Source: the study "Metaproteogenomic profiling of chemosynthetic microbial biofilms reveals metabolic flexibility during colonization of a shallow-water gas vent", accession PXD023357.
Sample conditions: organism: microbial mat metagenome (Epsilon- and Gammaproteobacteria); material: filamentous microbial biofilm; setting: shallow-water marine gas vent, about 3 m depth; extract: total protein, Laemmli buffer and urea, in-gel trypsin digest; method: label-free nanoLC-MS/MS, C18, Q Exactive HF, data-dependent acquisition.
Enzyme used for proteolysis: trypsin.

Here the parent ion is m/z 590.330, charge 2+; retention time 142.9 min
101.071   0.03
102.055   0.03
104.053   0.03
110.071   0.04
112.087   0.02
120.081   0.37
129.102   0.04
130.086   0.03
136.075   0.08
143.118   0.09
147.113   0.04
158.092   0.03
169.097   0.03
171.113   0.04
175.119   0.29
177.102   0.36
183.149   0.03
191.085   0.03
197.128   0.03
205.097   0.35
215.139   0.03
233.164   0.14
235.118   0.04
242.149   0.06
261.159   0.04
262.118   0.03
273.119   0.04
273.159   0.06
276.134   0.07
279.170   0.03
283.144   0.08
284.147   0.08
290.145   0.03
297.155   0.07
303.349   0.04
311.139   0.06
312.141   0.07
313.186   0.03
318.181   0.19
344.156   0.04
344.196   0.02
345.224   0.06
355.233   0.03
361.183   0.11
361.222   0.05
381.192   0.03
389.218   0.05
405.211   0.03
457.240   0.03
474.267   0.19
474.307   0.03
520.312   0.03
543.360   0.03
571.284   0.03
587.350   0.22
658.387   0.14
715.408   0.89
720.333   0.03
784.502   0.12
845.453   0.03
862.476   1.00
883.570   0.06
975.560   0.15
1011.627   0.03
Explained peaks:
m/z 175.119: y1+ +R
m/z 290.145: y2+ +D
m/z 361.183: y3+ +A
m/z 474.267: y4+ +L
m/z 587.350: y5+ +I
m/z 658.387: y6+ +A
m/z 715.408: y7+ +G
m/z 862.476: y8+ +F
m/z 975.560: y9+ +I
m/z 205.097: b2+ +GF
m/z 318.181: b3+ +I
m/z 158.092: y1-NH3+
m/z 273.119: y2-NH3+
m/z 344.156: y3-NH3+
m/z 457.240: y4-NH3+
m/z 845.453: y8-NH3+
m/z 177.102: a2+
m/z 233.164: internal FI-CO
m/z 242.149: internal GAI
m/z 261.159: internal FI
m/z 276.134: internal FGA
m/z 355.233: internal GAIL
m/z 389.218: internal IFGA
m/z 112.087: imm(R-NH3)
m/z 120.081: imm(F)
Rank 1: GFIFGAILADR
Confidence in the match: almost certain, 99%
Elemental formula: C56H86N14O14; Share of listed intensity explained: 74%; Bonds covered: 9 of 10; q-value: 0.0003; Residues whose order the peaks leave open: G1-F2